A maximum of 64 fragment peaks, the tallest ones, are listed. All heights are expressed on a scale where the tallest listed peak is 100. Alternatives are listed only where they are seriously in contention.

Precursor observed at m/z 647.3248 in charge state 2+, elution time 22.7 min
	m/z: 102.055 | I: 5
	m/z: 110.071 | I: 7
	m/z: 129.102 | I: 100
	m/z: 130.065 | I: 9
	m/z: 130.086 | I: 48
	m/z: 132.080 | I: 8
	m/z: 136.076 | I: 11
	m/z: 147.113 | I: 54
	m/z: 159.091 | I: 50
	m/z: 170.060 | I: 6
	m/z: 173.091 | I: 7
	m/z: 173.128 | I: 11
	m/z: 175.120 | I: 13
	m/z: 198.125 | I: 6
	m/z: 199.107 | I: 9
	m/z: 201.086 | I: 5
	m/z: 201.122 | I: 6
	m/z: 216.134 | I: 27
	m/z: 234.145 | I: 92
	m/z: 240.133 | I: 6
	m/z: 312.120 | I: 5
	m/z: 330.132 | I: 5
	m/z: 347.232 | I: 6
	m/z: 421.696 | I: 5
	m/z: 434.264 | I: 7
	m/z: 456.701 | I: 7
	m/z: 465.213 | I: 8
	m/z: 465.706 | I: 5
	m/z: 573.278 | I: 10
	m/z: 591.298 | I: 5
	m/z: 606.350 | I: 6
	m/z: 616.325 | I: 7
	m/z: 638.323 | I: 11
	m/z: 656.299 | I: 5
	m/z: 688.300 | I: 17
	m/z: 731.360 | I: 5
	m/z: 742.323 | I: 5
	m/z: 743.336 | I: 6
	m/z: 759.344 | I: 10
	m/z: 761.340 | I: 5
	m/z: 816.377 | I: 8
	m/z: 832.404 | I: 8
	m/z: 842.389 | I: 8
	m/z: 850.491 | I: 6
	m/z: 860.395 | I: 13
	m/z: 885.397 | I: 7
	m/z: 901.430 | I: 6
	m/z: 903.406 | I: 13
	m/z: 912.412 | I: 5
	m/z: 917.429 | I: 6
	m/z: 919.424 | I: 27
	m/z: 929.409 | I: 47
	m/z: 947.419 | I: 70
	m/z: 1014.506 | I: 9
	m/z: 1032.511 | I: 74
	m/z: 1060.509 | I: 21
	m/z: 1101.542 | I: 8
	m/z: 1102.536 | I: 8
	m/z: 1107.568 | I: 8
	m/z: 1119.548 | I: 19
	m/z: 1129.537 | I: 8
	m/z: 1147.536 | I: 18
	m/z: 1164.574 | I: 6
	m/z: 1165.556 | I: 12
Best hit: WTERDATSLSK (0.99)
Modified residues: none; Theoretical neutral mass: 1292.6361 Da; Mass error: -0.8 ppm; Share of listed intensity explained: 78%; Precursor neutral mass: 1292.635 Da; Residues the ladder does not order: T2-R4
Explained peaks: 102.055 immonium E, 129.102 y1-H2O, 130.086 y1-NH3, 147.113 y1, 159.091 immonium W, 173.091 internal AT, 173.128 internal SL-CO, 201.122 internal SL, 216.134 y2-H2O, 234.145 y2, 347.232 y3, 421.696 b7-H2O 2+, 434.264 y4, 465.213 b8-H2O 2+, 465.706 b8-NH3 2+, 573.278 b4, 606.350 y6, 638.323 parent-H2O 2+, 688.300 b5, 742.323 b6-NH3, 759.344 b6, 842.389 b7-H2O, 860.395 b7, 919.424 a8, 929.409 b8-H2O, 947.419 b8, 1032.511 a9, 1060.509 b9, 1107.568 y10, 1119.548 a10, 1129.537 b10-H2O, 1147.536 b10

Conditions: The sample: run type: standard. Precursor fragmentation: HCD. Source: synthetic peptides.